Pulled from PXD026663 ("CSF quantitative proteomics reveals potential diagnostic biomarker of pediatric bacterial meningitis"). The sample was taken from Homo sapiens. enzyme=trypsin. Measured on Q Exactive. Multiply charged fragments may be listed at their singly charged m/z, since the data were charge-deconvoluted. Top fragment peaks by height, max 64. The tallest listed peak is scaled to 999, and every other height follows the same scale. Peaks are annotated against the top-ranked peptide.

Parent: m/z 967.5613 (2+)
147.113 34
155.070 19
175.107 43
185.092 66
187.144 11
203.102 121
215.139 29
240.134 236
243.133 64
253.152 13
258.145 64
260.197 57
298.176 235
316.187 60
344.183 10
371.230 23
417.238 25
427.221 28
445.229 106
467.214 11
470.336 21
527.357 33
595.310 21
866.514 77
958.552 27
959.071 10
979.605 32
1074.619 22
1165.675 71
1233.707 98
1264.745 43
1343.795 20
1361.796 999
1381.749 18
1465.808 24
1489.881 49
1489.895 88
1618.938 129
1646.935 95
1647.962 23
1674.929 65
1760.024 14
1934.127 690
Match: unassigned
Measured neutral mass: 1933.108 Da